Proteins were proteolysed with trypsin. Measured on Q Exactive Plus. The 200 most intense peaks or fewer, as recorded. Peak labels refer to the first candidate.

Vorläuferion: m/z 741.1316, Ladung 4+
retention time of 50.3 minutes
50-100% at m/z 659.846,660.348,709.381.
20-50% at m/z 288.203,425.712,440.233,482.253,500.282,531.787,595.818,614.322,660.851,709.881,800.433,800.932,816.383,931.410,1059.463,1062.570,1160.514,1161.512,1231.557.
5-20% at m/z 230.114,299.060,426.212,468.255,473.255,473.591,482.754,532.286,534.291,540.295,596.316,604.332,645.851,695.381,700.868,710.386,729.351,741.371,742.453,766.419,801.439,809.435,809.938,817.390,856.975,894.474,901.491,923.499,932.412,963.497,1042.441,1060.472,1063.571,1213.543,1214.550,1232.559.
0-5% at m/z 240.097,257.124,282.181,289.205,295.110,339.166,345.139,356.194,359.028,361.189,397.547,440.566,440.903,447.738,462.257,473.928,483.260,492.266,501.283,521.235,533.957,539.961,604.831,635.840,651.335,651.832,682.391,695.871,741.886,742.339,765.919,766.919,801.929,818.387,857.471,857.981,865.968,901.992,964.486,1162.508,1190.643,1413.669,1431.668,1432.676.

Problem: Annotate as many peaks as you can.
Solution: 659.846 [b11++], 660.348 [b11++ isotope], 709.381 [b12++], 931.410 [y8], 709.881 [b12++ isotope], 288.203 [y2], 800.433 [b14-H2O++], 482.253 [b8++], 1160.514 [y10], 595.818 [b10++], 816.383 [y7], 500.282 [y4], 800.932 [b14-H2O++ isotope], 531.787 [b9++], 1062.570 [b9], 660.851 [b11++ 2nd isotope], 614.322 [y5], 1161.512 [y10 isotope], 425.712 [b7++], 1231.557 [y11], 1059.463 [y9], 440.233 [b11+++], 801.439 [b14-H2O++ 2nd isotope], 809.435 [b14++], 932.412 [y8 isotope], 596.316 [b10++ isotope], 710.386 [b12++ 2nd isotope], 482.754 [b8++ isotope], 473.255 [b12+++], 426.212 [b7++ isotope], 532.286 [b9++ isotope], 473.591 [b12+++ isotope], 1063.571 [b9 isotope], 1232.559 [y11 isotope], 1060.472 [y9 isotope], 729.351 [y6], 963.497 [b8], 1042.441 [y9-NH3], 700.868 [b12-NH3++], 1213.543 [y11-H2O], 817.390 [y7 isotope], 856.975 [b15-H2O++], 1214.550 [y11-H2O isotope], 809.938 [b14++ isotope], 901.491 [b16++], 230.114 [int TQ], 539.961 [b14+++], 857.471 [b15-H2O++ isotope], 1162.508 [y10 2nd isotope], 257.124 [int QQ], 361.189 [b6++], 901.992 [b16++ isotope], 1432.676 [y13 isotope], 651.832 [b11-NH3++ isotope], 1431.668 [y13], 765.919 [b13++], 397.547 [b10+++], 1413.669 [y13-H2O], 521.235 [y9-H2O++], 440.566 [b11+++ isotope], 651.335 [b11-NH3++], 345.139 [int TQD], 501.283 [y4 isotope], 440.903 [b11+++ 2nd isotope], 483.260 [b8++ 2nd isotope], 818.387 [y7 2nd isotope], 492.266 [b4], 473.928 [b12+++ 2nd isotope], 289.205 [y2 isotope], 356.194 [int VQQ]

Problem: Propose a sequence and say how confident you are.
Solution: RPTHTQELVQQVLSLATQDSDNPDLR 99%